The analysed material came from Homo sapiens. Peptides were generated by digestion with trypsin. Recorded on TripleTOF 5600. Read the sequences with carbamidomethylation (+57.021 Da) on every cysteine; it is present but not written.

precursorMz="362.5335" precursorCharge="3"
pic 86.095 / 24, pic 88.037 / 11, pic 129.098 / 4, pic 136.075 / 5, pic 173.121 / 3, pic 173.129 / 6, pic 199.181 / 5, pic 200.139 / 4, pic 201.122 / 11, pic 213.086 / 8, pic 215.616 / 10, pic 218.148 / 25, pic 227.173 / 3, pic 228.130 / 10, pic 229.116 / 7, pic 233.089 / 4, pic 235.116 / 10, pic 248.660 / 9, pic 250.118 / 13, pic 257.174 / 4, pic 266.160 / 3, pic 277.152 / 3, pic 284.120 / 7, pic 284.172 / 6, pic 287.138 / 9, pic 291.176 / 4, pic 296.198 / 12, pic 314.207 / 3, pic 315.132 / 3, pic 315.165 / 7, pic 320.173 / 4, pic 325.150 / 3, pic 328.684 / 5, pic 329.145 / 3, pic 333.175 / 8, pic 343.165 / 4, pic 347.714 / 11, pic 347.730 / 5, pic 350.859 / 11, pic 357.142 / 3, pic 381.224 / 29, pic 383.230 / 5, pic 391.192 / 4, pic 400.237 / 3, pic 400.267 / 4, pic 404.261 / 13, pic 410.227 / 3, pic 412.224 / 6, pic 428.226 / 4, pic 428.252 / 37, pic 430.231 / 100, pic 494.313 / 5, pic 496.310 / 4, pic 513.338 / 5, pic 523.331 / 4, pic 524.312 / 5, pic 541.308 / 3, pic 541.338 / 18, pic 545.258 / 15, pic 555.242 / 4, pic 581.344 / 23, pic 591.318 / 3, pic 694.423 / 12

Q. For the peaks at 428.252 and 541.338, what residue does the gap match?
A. With a residue mass of 113.084, leucine or isoleucine (L/I) matches the gap of 113.086.

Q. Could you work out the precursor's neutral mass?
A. 1084.579 Da, from (m/z − 1.00728) × 3.

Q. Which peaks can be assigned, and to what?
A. 430.231 (y4); 428.252 (b4); 218.148 (y2); 86.095 (immonium L/I); 541.338 (b5); 545.258 (y5); 296.198 (b3-H2O); 201.122 (b2); 215.616 (y4 2+); 213.086 (int. DP); 333.175 (y3); 229.116 (int. ID); 315.165 (y3-H2O); 173.129 (a2); 412.224 (y4-H2O); 513.338 (a5); 524.312 (b5-NH3); 200.139 (y2-H2O); 523.331 (b5-H2O); 314.207 (b3)

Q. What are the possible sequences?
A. LSLNIDPDAK, highly likely, 90%